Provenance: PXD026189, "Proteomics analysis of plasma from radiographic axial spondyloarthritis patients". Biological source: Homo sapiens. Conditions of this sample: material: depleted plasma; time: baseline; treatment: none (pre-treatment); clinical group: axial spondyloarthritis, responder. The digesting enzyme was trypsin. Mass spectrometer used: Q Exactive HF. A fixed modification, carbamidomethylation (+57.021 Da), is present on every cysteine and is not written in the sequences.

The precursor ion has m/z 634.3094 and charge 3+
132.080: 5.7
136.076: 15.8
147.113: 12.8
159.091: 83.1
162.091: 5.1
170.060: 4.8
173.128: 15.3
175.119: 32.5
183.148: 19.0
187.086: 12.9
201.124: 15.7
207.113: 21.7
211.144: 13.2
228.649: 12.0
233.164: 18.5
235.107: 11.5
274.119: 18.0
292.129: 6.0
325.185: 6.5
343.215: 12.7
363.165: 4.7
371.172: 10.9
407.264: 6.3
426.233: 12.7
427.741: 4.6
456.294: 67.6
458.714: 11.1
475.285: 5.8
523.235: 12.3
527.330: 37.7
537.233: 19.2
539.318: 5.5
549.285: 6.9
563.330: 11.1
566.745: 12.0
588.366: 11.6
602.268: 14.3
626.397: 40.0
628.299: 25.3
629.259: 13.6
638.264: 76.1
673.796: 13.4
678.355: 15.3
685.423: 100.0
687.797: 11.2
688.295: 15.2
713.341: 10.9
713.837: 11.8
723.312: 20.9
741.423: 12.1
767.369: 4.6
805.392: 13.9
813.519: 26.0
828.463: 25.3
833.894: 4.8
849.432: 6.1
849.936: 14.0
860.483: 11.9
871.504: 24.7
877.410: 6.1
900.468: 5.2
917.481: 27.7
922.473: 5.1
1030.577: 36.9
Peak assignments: y(1) +R 175.119 | y(4) +PIA 456.294 | y(4)(2+) 228.649 | y(5) +A 527.330 | y(6) +V 626.397 | y(7) +D 741.423 | y(8) +S 828.463 | y(13)(2+) 713.341 | y(15)(2+) +AL 805.392 | b(3) +GSF 292.129 | b(4) +A 363.165 | b(3)-H2O 274.119 | precursor-H2O(3+) 628.299 | y(13)(2+) 13C 713.837
Candidate: GSFALSFPVESDVAPIAR and a calcium ion in place of two protons (+37.947 Da), position not fixed by the fragments - 0.90
Source protein: Pregnancy zone protein (PZP, P20742)
Precursor neutral mass: 1899.906 Da